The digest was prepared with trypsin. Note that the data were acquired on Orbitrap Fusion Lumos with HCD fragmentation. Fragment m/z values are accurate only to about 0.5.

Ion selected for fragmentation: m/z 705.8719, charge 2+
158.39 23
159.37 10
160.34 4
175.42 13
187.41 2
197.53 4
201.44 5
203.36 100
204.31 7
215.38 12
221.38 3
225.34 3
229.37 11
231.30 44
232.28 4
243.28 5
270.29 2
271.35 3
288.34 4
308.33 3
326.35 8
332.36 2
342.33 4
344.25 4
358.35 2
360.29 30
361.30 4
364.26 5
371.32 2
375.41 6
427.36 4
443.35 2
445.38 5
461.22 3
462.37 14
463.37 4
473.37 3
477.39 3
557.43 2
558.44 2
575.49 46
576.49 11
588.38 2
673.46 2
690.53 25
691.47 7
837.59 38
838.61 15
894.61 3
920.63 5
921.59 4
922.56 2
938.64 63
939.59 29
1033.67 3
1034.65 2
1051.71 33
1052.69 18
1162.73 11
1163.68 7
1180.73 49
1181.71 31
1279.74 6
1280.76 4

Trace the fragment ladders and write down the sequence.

For the precursor at m/z 705.8719 in charge state 2+, the neutral mass is 1409.729 Da.

With water plus a proton (19.018) as the starting point, the y ladder from the C-terminus reads:
y1 175.42: +156.40 = R
y2 288.34: +112.92 = L/I
y3 375.41: +87.07 = S
y4 462.37: +86.96 = S
y5 575.49: +113.12 = L/I
y6 690.53: +115.04 = D
y7 837.59: +147.06 = F
y8 938.64: +101.05 = T
y9 1051.71: +113.07 = L/I
y10 1180.73: +129.02 = E
y11 1279.74: +99.01 = V
How far from the last y ion to MH+? 131.00 = M

b fragments, read from the N-terminus, starting with one proton (1.007):
b2 231.30: +230.29 = a gap consistent with D + D, or E + T, or M + V
b3 360.29: +128.99 = E
b4 473.37: +113.08 = L/I

The match is the peptide MVELTFDLSSLR. Its calculated mass is 1409.722 Da. Caveat: nothing in these steps tells L from I.

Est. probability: 99%
Fragment ions:
y1: 175.42
a2: 203.36
b2: 231.30
y2-H2O: 270.29
y2-NH3: 271.35
y2: 288.34
a3: 332.36
b3-H2O: 342.33
y3-NH3: 358.35
b3: 360.29
b3+i: 361.30
y3: 375.41
y4: 462.37
y4+i: 463.37
b4: 473.37
y5-NH3: 558.44
y5: 575.49
y5+i: 576.49
y6-NH3: 673.46
y6: 690.53
y6+i: 691.47
y7: 837.59
y7+i: 838.61
y8-H2O: 920.63
y8: 938.64
y8+i: 939.59
y9-H2O: 1033.67
y9: 1051.71
y9+i: 1052.69
y10-H2O: 1162.73
y10: 1180.73
y10+i: 1181.71
y11: 1279.74
y11+i: 1280.76